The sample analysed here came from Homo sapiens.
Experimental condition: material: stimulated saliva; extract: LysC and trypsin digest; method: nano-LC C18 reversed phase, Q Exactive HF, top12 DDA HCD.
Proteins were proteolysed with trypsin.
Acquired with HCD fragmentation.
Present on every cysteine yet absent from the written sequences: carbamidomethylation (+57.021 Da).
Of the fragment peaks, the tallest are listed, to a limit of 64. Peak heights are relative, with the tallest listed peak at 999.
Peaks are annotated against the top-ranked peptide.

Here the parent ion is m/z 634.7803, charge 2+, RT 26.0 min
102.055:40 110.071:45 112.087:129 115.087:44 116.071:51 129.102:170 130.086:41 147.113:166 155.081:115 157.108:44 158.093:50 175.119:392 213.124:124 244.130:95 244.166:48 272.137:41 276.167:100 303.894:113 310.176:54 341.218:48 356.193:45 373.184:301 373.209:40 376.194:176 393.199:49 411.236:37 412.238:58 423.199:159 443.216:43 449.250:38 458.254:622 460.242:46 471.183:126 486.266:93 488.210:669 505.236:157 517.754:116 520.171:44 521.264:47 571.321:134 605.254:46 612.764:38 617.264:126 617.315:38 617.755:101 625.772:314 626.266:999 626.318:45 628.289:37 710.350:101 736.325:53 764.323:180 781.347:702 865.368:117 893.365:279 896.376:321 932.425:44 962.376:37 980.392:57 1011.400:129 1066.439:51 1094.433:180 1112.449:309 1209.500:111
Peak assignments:
m/z 626.266: precursor-NH3 2+
m/z 781.347: y6
m/z 488.210: b4
m/z 175.119: y1
m/z 896.376: y7
m/z 625.772: precursor-H2O 2+
m/z 1112.449: y9
m/z 373.184: b3
m/z 893.365: b7
m/z 764.323: b6
m/z 1094.433: b9
m/z 376.194: y3
m/z 505.236: y4
m/z 112.087: imm. R-NH3
m/z 1011.400: y8
m/z 471.183: b4-NH3
m/z 617.264: b5-H2O
m/z 865.368: a7
m/z 980.392: b8
m/z 736.325: a6
m/z 1066.439: a9
m/z 158.093: y1-NH3
m/z 157.108: y1-H2O
m/z 272.137: y2-NH3
m/z 102.055: imm. E
m/z 962.376: b8-H2O
Best match: RTDDFEESNR - high
Mods: none
Elemental formula: C50H77N17O22
Calculated mass: 1267.5429 Da
Backbone bonds with an ion: 8 of 9
Protein match: Ferroxidase HEPHL1 (HEPHL1, Q6MZM0)
Neutral mass: 1267.546 Da